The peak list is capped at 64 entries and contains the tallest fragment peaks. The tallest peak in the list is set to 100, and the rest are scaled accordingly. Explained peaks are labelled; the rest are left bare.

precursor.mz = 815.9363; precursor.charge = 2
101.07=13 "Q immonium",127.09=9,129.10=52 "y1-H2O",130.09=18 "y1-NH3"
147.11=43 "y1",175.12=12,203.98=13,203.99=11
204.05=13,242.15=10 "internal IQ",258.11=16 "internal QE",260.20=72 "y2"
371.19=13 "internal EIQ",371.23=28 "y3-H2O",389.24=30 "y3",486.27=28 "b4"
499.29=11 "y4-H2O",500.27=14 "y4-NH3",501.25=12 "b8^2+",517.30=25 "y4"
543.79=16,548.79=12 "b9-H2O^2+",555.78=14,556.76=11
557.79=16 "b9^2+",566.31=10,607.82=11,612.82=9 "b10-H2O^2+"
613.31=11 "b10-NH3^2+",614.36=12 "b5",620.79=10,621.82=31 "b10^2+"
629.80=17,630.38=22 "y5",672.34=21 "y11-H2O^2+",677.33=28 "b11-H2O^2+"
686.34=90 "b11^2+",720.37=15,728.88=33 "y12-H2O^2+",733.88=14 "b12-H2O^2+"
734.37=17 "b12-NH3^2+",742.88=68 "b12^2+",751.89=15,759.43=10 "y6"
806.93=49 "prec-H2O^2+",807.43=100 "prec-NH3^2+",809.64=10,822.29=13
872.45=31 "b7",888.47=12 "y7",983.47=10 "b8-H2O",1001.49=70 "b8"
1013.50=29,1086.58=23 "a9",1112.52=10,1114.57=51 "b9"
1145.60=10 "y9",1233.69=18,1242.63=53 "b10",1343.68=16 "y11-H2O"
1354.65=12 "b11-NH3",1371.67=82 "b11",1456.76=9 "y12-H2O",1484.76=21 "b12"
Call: RLSEKEEEIQELK (confidence 0.99)
Calculated monoisotopic mass: 1629.8574 Da | Intensity explained: 84% | Backbone bonds with an ion: 9 of 12 | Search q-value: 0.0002 | Precursor neutral mass: 1629.858 Da

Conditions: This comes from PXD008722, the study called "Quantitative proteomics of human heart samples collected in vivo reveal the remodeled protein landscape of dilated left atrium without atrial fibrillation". The sample originates from Homo sapiens. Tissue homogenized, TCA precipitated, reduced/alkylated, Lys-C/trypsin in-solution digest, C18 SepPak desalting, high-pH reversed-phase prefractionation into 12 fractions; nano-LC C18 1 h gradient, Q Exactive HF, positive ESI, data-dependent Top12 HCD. Sample details: material: right atrium biopsy; clinical group: mitral valve regurgitation; fraction: 7. Peptides were generated by digestion with trypsin. Method used for fragmentation: HCD.